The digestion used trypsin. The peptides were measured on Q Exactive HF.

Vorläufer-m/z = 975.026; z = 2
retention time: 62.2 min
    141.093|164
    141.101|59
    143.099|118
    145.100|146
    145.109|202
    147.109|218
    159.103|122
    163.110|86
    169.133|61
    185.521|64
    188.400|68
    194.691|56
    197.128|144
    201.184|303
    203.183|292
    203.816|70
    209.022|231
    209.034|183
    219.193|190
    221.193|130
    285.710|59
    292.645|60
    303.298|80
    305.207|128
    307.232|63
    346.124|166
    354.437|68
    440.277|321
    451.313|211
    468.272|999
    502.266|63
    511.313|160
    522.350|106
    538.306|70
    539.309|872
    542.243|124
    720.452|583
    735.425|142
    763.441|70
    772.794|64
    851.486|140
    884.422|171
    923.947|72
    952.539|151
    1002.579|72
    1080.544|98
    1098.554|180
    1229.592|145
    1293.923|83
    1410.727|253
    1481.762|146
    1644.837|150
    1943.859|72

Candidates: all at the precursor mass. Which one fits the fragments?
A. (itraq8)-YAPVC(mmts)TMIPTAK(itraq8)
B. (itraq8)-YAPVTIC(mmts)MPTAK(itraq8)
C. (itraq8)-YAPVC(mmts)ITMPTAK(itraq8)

Choice C ((itraq8)-YAPVC(mmts)ITMPTAK(itraq8)). Matches among the b and y ions: 10 for A, 11 for B and 13 for C.

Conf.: 99%
Labelled peaks: [(451.31, "y1"), (522.35, "y2"), (720.45, "y4"), (851.49, "y5"), (952.54, "y6"), (1410.73, "y10"), (1481.76, "y11"), (468.27, "b1"), (539.31, "b2"), (735.43, "b4"), (884.42, "b5"), (1098.55, "b7"), (1229.59, "b8"), (1080.54, "b7-H2O"), (440.28, "a1"), (511.31, "a2"), (169.13, "PV-CO internal"), (197.13, "PV internal"), (346.12, "PVC(mmts) internal"), (305.21, "intact tag")]